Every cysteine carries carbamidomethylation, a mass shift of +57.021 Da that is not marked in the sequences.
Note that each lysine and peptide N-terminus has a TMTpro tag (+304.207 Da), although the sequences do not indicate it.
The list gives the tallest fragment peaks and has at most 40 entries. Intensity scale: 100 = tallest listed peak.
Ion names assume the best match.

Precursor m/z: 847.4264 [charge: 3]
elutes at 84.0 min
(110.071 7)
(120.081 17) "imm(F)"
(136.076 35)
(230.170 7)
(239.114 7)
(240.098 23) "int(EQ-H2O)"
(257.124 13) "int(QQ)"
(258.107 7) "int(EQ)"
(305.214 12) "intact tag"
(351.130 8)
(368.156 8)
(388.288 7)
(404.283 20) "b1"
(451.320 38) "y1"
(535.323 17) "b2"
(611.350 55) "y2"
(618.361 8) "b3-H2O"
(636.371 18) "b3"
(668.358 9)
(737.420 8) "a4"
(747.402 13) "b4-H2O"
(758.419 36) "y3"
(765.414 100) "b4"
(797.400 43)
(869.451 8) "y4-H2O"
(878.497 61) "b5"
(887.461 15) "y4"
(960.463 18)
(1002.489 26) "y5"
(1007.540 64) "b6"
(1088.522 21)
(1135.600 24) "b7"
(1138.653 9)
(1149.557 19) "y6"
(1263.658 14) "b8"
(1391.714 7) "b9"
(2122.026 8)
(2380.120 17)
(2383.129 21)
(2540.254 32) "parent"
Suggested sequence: VMTELEQQQFDEFCK [0.99]
Monoisotopic mass: 2539.2584 Da
Intensity explained: 74%
Cleavages seen: 14 of 14
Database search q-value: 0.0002
Observed mass: 2539.257 Da

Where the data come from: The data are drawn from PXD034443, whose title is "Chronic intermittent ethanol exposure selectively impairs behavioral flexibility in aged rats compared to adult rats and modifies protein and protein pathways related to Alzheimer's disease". Organism of origin: Rattus norvegicus. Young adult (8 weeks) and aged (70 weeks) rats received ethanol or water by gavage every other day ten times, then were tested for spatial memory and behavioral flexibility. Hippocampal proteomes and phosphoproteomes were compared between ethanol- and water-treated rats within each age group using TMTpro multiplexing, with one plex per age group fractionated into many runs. The protease used was trypsin. Run on Q Exactive HF.